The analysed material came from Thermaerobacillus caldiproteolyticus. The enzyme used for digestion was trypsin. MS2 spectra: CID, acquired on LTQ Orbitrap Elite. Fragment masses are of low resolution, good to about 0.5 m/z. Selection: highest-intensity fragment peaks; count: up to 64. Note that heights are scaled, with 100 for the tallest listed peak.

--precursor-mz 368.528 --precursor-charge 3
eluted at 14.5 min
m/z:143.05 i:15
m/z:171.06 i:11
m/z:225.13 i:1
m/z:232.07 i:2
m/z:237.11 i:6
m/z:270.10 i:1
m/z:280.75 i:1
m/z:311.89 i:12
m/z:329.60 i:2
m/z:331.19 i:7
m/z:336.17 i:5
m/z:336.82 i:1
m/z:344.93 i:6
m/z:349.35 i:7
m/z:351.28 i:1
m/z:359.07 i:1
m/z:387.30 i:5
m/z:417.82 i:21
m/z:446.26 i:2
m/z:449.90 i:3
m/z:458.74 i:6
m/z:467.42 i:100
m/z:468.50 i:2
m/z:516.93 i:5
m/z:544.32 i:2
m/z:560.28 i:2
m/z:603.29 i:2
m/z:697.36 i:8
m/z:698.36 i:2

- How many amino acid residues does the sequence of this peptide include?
  Residues: 10.

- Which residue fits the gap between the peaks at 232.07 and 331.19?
  Here the gap is 99.12, a match for valine (V) with its residue mass of 99.07.

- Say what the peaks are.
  {"232.07": "y2", "331.19": "y3", "446.26": "y4", "560.28": "y5", "697.36": "y6", "349.35": "y6(2+)", "417.82": "y7(2+)", "467.42": "y8(2+)", "311.89": "y8(3+)", "516.93": "y9(2+)", "171.06": "b2", "544.32": "b5", "387.30": "b7(2+)", "143.05": "a2", "698.36": "y6 iso1"}

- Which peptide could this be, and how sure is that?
  AVVHHNDVGR - 99%

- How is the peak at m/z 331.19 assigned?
  m/z 331.19 corresponds to y3, i.e. the last 3 residues (VGR), charge 1+.

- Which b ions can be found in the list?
  b2, b5 and b7.

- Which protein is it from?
  Alkyl hydroperoxide reductase subunit AhpC (HNR31_000931, A0A7W0BX40), residues 142 to 151.

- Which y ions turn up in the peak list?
  y2, y3, y4, y5, y6, y7, y8 and y9.